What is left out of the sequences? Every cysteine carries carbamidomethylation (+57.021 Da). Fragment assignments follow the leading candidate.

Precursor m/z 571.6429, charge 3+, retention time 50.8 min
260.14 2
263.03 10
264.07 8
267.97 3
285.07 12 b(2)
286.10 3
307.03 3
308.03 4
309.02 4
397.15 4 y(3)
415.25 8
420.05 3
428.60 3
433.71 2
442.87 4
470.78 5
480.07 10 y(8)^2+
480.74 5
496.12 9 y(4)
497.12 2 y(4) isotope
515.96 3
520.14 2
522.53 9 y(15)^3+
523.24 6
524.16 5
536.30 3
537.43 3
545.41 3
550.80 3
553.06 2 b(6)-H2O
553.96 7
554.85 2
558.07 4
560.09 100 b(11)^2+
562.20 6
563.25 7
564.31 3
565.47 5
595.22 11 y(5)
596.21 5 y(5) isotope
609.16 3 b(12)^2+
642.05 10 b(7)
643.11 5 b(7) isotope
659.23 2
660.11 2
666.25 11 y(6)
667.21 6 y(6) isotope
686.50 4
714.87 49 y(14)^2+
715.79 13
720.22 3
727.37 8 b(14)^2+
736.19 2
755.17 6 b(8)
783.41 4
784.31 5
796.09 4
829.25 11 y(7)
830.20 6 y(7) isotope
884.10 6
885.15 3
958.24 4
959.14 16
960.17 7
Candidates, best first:
- FHGTGAAIEYAVVHLK	99%
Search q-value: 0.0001 | Measured neutral mass: 1711.907 Da | Order not shown by the fragments: G3-A7, L15-K16

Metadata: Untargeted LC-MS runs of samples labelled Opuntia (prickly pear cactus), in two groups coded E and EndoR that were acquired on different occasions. The proteins underwent trypsin digestion. The technique used to fragment the peptides was CID. Fragment tolerance: 0.5 m/z.